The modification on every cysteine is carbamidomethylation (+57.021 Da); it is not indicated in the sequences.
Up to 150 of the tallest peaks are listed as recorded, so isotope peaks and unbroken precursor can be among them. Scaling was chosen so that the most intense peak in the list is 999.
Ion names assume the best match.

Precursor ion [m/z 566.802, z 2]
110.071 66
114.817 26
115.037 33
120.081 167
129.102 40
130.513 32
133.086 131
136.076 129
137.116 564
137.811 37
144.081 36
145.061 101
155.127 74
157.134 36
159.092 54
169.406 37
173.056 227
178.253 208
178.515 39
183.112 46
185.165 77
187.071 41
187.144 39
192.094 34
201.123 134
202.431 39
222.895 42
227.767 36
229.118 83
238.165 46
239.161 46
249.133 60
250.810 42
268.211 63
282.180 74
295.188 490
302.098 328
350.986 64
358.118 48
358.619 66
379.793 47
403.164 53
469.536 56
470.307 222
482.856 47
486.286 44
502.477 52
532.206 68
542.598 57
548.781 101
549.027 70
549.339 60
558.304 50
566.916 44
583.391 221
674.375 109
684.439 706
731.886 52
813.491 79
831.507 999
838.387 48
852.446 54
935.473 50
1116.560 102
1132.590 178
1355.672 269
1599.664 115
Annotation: 155.127 y1, 268.211 y2, 470.307 y4, 583.391 y5, 684.439 y6, 831.507 y7, 173.056 b2, 302.098 b3, 137.116 y1-H2O, 813.491 y7-H2O, 532.206 b5-H2O, 145.061 a2, 187.071 int GE, 120.081 immonium F
Plausible peptides:
1. DGEFTLTTLK(+8) [99%]
Calculated mass: 1131.5903 Da
Explained intensity: 49%
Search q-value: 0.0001
Protein match: PALM2-AKAP2 fusion protein (PALM2AKAP2, Q9Y2D5)
Protein positions: 396-405
Organism: Homo sapiens
Measured neutral mass: 1131.589 Da

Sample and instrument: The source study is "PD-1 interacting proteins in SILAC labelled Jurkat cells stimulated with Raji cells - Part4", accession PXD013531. The biological source of the sample is Homo sapiens. Sample details: strain: Jurkat T cells with heavy-labelled Raji B cells; material: PD-1-OST affinity-purified complexes from cell lysate; extract: Strep-Tactin affinity purification. The proteins had been digested by trypsin. The instrument was Orbitrap Fusion Lumos. Fragment peaks have been charge-reduced to 1+ wherever their charge could be determined.